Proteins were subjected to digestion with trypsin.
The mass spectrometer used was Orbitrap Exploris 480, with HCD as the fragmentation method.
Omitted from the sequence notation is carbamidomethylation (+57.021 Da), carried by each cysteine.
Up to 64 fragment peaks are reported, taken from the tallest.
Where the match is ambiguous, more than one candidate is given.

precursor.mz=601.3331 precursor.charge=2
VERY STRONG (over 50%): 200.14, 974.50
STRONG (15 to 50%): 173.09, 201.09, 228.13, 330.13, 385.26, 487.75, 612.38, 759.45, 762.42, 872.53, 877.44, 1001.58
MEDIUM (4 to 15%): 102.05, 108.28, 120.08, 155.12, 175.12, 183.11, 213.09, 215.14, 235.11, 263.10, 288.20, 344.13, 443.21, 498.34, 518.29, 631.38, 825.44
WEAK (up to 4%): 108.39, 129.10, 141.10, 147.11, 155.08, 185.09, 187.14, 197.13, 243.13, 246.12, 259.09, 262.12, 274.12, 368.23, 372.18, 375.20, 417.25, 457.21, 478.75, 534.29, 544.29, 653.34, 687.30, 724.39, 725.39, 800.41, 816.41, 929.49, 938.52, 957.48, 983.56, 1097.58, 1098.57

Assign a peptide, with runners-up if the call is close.
AEELFNIPIR
Estimated probability: 0.99

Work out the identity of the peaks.
102.05 [E immonium]; 120.08 [F immonium]; 173.09 [a2+]; 175.12 [y1+]; 201.09 [b2+]; 288.20 [y2+]; 330.13 [b3+]; 368.23 [y3-NH3+]; 375.20 [LFN internal]; 385.26 [y3+]; 443.21 [b4+]; 498.34 [y4+]; 612.38 [y5+]; 687.30 [b6-NH3+]; 759.45 [y6+]; 872.53 [y7+]; 983.56 [y8-H2O+]; 1001.58 [y8+]
Probable second peptide in the scan: NLPDMLTELR/2 at m/z 601.31, with 228.13 [b2+]; 417.25 [y3+]; 518.29 [y4+]; 631.38 [y5+]; 762.42 [y6+]; 877.44 [y7+]; 974.50 [y8+]